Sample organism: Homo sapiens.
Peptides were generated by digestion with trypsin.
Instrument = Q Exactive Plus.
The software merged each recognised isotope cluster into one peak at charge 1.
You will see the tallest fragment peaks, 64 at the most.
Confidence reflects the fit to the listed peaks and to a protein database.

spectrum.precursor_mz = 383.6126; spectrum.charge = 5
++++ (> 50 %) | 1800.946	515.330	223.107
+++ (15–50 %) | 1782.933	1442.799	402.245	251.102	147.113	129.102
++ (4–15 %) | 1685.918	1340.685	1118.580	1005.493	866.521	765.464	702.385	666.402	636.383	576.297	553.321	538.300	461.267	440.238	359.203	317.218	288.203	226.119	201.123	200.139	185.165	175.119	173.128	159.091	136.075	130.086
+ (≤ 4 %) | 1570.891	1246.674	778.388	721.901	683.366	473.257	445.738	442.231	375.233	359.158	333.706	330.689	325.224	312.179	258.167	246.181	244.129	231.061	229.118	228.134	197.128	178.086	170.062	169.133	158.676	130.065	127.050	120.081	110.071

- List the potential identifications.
  IDDKPVKIDKWDGSAVK, very high, 99%

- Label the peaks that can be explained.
  1800.946,y16
129.102,y1-H2O
1782.933,y16-H2O
147.113,y1
1442.799,y13
1685.918,y15
130.086,y1-NH3
1118.580,y10
1005.493,y9
201.123,a2
576.297,y6
461.267,y5
317.218,y3
159.091,Imm-W
229.118,b2
721.901,y13^2
1570.891,y14
325.224,internal KPV
246.181,y2
1246.674,y11
445.738,y8^2
359.158,internal DDK